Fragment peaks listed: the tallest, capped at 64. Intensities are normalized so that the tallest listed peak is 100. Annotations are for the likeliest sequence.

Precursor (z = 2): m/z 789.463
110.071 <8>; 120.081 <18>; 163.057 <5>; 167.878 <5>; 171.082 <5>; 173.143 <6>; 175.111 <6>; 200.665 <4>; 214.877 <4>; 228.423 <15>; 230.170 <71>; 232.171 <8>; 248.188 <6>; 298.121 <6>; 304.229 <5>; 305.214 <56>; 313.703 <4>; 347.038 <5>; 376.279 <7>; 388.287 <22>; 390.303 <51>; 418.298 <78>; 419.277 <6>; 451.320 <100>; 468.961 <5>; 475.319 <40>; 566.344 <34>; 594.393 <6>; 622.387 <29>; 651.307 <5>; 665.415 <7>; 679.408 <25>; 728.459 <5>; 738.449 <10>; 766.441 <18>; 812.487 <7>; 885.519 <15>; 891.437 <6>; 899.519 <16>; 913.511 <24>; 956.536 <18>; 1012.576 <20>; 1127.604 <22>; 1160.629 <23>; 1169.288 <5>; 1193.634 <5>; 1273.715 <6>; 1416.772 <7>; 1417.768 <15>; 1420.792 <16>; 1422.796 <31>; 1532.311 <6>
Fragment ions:
451.320: y(1)
566.344: y(2)
665.415: y(3)
812.487: y(4)
899.519: y(5)
956.536: y(6)
1160.629: y(8)
418.298: b(1)
475.319: b(2)
622.387: b(3)
679.408: b(4)
766.441: b(5)
913.511: b(6)
1012.576: b(7)
1127.604: b(8)
390.303: a(1)
594.393: a(3)
738.449: a(5)
885.519: a(6)
120.081: immonium F
305.214: whole tag
Best candidate: (tmtpro)-LGFGSFVDK(tmtpro)
Match probability: 0.85
Close rivals: (tmtpro)-IGFGSFVDK(tmtpro) (prob. 0.15)
Modified residues: a TMTpro tag on the N-terminus and a TMTpro tag on K9; Chemical formula: C62[13C]14H118N12[15N]4O19; Theoretical neutral mass: 1576.9110 Da; Matched intensity: 67%

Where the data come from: Taxon: Homo sapiens. Sample details: strain: HepaRG. The proteins underwent trypsin digestion.